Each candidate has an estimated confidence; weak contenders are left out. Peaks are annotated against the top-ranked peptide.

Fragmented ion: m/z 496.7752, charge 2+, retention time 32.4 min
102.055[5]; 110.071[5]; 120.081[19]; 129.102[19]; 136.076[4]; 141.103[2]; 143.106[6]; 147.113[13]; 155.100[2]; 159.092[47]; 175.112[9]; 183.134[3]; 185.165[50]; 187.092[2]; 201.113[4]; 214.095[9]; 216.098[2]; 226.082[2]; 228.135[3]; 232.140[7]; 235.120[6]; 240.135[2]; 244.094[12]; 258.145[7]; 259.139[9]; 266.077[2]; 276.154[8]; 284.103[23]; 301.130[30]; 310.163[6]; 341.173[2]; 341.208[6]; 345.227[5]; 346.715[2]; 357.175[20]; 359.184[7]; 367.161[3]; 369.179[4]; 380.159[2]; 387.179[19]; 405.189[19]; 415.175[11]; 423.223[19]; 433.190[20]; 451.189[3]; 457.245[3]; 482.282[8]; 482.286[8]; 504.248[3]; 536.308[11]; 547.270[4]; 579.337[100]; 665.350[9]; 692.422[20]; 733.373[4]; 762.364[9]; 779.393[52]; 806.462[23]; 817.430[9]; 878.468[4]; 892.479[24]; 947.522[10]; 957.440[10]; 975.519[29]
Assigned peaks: 232.140 -> y2 +GR | 345.227 -> y3 +L | 482.282 -> y4 +H | 579.337 -> y5 +P | 692.422 -> y6 +L | 346.715 -> y6 2+ | 806.462 -> y7 +N | 301.130 -> b2 +WN | 284.103 -> b2-NH3 | 110.071 -> imm. H | 159.092 -> imm. W
Leading candidate: WNLPHLGR - firm, 98%
Elemental formula: C46H69N15O10
Calculated mass: 991.5352 Da
Error: +0.7 ppm
Bonds covered: 6 of 7
Peptide ends: one end was not made by the enzyme
Stretches of unproven order: G7-R8

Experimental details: Protease used: trypsin.